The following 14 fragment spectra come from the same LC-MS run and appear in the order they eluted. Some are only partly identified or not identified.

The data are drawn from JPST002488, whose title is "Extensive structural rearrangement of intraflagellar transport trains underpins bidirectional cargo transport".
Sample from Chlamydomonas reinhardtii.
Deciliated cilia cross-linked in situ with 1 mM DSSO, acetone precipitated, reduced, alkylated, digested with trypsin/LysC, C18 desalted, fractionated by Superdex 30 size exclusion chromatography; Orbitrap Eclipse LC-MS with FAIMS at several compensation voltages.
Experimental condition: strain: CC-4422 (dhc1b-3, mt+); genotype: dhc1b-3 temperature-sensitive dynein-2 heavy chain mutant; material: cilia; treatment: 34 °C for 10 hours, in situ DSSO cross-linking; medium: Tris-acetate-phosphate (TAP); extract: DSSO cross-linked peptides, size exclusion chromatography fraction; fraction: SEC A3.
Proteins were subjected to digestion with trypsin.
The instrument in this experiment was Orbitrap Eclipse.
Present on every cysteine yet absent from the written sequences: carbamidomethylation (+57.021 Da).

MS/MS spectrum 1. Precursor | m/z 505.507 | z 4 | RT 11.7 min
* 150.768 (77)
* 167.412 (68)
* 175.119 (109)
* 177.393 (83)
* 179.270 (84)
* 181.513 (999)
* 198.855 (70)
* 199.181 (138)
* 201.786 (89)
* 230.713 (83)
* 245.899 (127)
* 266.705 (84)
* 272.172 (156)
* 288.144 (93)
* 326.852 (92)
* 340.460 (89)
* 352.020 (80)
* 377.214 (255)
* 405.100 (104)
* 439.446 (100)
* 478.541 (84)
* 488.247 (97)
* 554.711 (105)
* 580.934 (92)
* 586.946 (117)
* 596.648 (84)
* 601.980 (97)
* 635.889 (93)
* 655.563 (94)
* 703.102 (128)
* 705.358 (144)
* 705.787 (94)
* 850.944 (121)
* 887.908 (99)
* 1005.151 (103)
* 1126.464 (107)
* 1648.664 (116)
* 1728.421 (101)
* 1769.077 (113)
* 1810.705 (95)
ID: no reliable match

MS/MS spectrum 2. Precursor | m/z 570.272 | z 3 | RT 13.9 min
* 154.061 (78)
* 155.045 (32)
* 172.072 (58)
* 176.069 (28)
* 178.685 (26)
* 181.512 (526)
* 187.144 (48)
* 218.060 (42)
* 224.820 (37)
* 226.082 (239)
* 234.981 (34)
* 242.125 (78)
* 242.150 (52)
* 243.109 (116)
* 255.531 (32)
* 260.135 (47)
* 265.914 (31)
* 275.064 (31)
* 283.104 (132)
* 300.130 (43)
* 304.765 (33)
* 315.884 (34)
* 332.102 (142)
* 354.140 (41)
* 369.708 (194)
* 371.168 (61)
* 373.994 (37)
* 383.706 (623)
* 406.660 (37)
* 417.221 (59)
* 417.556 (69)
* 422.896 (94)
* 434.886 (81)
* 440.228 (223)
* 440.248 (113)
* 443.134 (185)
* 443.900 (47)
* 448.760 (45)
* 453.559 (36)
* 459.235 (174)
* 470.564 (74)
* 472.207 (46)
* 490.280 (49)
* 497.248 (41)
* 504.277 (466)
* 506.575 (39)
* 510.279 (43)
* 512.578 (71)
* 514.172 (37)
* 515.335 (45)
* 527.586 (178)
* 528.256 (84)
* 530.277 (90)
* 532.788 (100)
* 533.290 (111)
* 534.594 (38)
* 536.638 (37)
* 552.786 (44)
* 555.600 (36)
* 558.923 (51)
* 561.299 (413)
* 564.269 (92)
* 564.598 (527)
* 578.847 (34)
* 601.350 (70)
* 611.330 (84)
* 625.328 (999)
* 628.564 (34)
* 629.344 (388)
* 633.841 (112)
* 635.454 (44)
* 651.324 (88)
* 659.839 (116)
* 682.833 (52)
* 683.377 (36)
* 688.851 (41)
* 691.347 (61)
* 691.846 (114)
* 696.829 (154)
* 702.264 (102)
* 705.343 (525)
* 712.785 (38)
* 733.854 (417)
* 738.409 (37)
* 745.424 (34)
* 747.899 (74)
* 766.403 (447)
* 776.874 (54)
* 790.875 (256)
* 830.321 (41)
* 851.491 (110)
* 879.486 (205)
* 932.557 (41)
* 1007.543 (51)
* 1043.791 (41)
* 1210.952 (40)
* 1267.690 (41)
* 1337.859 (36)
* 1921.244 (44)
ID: unidentified

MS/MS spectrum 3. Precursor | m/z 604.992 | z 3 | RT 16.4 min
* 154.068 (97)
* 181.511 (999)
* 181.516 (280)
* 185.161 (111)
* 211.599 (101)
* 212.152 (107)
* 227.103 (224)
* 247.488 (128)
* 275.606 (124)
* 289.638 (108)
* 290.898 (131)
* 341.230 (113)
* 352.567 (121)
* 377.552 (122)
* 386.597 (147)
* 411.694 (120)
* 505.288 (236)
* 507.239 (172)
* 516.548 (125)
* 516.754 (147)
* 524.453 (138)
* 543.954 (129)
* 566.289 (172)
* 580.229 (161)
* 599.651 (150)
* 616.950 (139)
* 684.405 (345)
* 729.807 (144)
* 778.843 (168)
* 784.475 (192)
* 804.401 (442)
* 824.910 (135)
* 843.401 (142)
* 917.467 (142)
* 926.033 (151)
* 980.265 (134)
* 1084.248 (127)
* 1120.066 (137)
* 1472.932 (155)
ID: unknown

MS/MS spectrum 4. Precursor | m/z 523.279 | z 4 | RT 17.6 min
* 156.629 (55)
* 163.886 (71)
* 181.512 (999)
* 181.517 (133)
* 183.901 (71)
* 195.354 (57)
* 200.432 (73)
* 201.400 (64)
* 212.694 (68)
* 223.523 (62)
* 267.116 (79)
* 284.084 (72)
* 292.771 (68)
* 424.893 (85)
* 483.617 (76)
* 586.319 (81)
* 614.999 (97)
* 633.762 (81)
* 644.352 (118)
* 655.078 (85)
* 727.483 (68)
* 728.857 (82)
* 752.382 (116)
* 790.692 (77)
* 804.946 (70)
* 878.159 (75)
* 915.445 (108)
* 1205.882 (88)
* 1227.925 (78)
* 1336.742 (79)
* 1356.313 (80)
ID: unidentified

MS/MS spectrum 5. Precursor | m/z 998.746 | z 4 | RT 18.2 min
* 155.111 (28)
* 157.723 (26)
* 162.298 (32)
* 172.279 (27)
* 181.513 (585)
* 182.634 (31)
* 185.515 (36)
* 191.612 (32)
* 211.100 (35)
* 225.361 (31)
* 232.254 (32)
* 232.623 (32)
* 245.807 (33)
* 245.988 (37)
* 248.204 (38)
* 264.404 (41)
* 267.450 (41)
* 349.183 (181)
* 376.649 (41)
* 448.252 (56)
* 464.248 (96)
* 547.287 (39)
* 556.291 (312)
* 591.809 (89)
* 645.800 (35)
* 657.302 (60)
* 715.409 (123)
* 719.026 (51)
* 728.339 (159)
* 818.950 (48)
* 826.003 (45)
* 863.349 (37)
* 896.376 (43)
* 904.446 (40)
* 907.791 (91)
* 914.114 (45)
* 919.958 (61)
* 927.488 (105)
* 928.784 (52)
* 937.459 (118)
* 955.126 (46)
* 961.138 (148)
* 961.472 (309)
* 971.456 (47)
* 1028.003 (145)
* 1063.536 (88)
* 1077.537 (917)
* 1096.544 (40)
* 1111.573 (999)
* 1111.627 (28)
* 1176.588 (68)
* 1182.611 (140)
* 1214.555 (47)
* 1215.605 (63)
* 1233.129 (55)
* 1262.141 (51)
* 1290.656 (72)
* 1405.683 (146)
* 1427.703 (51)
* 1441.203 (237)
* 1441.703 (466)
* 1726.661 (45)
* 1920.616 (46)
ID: AQWRPSGTASGDSRPATGTGLVPTLGGCAAPSPDPVAVSSR [0.90]
Modifications: only the fixed ones; Calculated mass: 3990.9606 Da; Explained intensity: 68%
Matched peaks: y3 = 349.183 | y4 = 448.252 | y9(2+) = 464.248 | y11-18(2+) = 547.287 | y11(2+) = 556.291 | y12(2+) = 591.809 | y7 = 715.409 | y19(2+) = 919.958 | y9 = 927.488 | b29(3+) = 937.459 | b30(3+) = 961.138 | b30(3+) M+1 = 961.472 | b20(2+) = 971.456 | b21(2+) = 1028.003 | b22(2+) = 1077.537 | y23-17(2+) = 1096.544 | y11 = 1111.573 | b24(2+) = 1176.588 | y12 = 1182.611 | b12 = 1214.555 | b25(2+) = 1233.129 | b29(2+) = 1405.683 | b30(2+) = 1441.203 | b30(2+) M+1 = 1441.703

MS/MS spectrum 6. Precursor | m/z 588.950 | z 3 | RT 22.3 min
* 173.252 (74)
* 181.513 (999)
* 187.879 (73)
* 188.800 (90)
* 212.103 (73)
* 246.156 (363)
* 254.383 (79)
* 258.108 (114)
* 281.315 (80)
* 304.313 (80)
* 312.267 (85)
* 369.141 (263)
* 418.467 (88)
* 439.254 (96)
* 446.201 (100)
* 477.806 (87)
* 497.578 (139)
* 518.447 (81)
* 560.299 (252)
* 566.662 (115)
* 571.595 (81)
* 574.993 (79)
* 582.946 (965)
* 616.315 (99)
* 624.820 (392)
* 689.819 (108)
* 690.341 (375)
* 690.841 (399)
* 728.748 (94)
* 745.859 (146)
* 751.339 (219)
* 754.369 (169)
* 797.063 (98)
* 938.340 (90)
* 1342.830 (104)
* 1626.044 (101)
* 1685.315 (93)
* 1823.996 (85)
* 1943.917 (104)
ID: QEQMENILDRFDAR [0.90]
Modifications: none; Calculated mass: 1763.8261 Da; Explained intensity: 51%
Matched peaks: y2 = 246.156 | b2 = 258.108 | b3-17 = 369.141 | y9(2+) = 560.299 | prec-18(3+) = 582.946 | y10(2+) = 624.820 | y11(2+) = 690.341 | y11(2+) M+1 = 690.841 | y12-17(2+) = 745.859 | b12-18(2+) = 751.339 | y12(2+) = 754.369

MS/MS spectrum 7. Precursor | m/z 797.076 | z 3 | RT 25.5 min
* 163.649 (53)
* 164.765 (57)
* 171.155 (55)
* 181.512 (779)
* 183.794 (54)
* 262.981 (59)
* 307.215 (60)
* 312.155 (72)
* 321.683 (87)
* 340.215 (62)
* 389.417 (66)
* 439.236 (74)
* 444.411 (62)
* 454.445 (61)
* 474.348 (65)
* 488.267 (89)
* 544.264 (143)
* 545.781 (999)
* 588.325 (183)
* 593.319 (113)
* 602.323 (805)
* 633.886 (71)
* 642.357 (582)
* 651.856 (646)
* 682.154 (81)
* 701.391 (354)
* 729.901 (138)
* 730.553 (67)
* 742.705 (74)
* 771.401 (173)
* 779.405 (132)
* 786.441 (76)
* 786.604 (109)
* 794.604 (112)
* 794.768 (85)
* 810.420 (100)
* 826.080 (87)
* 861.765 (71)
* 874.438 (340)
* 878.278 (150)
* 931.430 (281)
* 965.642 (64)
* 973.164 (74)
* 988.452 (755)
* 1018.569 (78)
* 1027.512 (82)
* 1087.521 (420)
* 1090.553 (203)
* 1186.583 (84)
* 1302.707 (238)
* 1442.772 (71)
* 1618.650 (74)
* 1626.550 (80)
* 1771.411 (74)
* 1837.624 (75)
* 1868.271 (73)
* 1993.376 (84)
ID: no peptide assigned

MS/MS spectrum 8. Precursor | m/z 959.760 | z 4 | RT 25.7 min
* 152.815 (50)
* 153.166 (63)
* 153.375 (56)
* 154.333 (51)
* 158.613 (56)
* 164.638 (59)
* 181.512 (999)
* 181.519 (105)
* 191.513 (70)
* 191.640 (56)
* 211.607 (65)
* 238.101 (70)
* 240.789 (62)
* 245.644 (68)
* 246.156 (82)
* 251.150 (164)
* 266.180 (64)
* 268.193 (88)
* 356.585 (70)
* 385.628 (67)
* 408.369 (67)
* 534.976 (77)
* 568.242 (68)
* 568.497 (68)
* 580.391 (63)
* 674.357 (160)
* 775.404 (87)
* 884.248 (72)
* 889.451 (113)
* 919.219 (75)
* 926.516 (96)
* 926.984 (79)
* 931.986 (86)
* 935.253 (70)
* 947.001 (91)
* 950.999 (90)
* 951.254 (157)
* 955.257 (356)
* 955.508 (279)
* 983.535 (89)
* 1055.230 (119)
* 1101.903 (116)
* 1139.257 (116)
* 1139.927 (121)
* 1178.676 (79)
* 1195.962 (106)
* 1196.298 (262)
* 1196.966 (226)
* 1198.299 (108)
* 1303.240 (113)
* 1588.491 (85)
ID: LHGLLGLPTNRPLLRPANALELAGDGDGDGGTGGGSAVAR [0.60]
Matched peaks: y2 = 246.156 | b2 = 251.150 | y8 = 674.357 | y9 = 775.404 | y11 = 889.451 | prec-18(4+) = 955.257 | prec-17(4+) = 955.508 | y36(3+) = 1139.257 | y38(3+) = 1195.962 | y38(3+) M+1 = 1196.298

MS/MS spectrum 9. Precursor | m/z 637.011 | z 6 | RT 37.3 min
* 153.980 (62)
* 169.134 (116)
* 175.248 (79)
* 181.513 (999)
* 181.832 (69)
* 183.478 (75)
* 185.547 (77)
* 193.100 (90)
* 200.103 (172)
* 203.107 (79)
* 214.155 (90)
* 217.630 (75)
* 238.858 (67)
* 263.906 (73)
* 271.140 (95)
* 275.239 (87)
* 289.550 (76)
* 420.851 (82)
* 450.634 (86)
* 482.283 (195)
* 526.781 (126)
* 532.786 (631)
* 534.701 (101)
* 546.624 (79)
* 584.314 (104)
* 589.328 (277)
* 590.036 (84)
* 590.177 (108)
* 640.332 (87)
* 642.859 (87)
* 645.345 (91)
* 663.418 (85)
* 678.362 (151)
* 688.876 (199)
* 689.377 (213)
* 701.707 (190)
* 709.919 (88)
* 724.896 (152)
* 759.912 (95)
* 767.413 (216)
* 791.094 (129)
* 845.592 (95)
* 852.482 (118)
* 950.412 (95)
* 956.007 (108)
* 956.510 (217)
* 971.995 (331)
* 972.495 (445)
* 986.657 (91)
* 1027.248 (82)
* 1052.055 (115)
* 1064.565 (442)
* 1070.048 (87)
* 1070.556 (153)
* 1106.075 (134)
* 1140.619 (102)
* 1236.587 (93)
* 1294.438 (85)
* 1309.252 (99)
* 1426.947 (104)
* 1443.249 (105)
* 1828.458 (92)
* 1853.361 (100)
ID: none found

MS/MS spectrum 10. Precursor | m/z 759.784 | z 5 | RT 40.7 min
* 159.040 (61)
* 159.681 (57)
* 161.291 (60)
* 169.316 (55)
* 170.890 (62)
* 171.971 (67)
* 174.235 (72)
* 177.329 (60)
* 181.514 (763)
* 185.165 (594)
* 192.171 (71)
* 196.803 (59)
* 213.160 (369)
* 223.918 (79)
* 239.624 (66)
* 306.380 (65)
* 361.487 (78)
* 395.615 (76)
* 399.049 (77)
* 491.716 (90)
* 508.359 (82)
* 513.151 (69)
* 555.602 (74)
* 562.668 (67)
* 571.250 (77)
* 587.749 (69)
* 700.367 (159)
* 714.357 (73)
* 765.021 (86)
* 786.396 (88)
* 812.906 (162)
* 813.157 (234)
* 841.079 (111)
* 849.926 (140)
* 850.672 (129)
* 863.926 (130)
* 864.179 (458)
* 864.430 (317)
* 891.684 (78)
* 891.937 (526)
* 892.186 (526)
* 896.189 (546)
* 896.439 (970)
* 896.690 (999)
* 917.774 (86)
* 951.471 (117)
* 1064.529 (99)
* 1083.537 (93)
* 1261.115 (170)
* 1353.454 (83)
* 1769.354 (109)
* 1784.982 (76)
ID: unknown

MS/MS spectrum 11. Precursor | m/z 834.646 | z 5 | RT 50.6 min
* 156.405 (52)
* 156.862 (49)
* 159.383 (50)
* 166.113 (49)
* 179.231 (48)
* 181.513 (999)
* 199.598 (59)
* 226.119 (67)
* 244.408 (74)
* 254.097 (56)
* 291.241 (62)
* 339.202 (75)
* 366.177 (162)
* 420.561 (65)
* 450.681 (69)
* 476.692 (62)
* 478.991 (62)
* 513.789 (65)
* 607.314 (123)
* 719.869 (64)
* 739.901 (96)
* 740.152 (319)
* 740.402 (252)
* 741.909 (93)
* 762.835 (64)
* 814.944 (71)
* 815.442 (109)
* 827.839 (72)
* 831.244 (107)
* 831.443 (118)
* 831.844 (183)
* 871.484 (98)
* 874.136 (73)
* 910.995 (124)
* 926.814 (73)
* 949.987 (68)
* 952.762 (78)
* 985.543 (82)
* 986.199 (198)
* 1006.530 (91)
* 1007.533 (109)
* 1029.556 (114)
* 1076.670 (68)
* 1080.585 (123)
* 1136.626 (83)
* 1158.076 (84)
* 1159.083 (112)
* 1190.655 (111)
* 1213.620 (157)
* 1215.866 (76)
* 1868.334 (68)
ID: none found

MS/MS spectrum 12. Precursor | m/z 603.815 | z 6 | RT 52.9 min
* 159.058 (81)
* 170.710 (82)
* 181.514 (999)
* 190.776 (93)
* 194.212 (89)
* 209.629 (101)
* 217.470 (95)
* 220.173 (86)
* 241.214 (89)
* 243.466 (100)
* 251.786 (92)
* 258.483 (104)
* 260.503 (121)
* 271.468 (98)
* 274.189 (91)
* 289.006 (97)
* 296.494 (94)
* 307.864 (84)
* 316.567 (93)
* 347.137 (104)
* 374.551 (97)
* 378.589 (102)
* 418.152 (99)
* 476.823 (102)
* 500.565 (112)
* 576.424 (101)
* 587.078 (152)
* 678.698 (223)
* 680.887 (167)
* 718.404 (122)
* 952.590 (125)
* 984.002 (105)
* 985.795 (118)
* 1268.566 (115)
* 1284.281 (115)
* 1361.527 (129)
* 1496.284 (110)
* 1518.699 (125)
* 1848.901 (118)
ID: none found

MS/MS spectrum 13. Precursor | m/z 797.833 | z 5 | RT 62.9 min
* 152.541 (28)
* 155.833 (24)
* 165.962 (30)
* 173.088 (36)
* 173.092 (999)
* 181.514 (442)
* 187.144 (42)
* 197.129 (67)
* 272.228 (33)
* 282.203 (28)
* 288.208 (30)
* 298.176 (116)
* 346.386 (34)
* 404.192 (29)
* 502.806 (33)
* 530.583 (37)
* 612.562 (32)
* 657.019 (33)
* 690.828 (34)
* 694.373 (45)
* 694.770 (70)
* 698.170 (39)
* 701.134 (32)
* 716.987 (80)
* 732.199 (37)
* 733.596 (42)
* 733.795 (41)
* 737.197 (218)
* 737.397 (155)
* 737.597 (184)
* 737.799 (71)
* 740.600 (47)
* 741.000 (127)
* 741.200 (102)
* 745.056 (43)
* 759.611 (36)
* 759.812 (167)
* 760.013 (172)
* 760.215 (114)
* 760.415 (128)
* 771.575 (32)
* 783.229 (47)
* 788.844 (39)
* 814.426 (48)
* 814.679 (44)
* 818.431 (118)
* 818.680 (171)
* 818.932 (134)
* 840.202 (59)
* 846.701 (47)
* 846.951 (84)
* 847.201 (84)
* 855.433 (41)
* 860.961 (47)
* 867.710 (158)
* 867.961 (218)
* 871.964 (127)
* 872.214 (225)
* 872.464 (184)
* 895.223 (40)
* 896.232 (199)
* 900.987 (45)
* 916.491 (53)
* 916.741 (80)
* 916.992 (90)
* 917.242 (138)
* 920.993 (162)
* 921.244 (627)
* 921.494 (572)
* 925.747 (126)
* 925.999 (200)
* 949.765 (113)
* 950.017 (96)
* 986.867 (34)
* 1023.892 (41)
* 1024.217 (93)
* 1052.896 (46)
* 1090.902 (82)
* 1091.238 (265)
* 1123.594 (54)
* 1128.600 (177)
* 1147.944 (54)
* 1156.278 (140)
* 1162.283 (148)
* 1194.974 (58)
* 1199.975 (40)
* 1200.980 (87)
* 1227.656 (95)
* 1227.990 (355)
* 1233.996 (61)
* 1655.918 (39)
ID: unassigned

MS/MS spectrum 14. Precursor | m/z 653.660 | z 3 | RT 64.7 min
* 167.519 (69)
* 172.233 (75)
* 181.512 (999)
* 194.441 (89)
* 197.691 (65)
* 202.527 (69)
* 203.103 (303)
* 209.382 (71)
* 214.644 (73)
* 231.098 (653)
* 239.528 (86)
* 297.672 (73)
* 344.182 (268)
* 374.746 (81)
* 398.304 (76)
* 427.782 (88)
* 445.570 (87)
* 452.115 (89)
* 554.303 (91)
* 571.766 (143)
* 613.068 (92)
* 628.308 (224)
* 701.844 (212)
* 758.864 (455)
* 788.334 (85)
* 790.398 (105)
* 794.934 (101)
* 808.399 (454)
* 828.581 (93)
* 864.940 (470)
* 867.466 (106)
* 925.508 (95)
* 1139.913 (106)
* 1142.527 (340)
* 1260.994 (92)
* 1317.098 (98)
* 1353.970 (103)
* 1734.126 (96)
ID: unidentified